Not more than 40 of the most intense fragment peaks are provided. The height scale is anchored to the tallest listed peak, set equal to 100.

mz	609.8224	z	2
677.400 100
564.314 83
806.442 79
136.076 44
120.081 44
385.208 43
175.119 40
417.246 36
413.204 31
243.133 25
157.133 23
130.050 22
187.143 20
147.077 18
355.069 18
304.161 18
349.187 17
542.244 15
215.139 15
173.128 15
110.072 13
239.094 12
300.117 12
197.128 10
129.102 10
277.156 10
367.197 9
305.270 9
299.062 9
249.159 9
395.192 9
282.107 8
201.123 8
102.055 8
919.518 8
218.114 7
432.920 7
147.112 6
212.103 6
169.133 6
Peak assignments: 175.119 [y(1)] | 304.161 [y(2)] | 417.246 [y(3)] | 564.314 [y(4)] | 677.400 [y(5)] | 806.442 [y(6)] | 919.518 [y(7)] | 300.117 [b(3)] | 413.204 [b(4)] | 542.244 [b(5)] | 282.107 [b(3)-H2O] | 395.192 [b(4)-H2O] | 385.208 [a(4)] | 187.143 [internal TL-CO] | 197.128 [internal TL-H2O] | 215.139 [internal TL] | 243.133 [internal LE] | 102.055 [immonium E] | 120.081 [immonium F]
Putative peptide: (pyro)-QSTLELFLER, 99%
Modifications: cyclisation to pyroglutamate on the N-terminus
Molecular formula: C55H87N13O18
Calculated monoisotopic mass: 1217.6292 Da
Precursor error: +0.9 ppm
Matched intensity: 68%
Protein: Probable ATP-dependent helicase YpvA (ypvA, P50831)
Organism: Bacillus subtilis

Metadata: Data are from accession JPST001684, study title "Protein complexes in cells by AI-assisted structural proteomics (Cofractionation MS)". The origin of the sample is Bacillus subtilis subsp. subtilis str. 168. Sample details: strain: 168. The protease here was trypsin. Recorded on Q Exactive.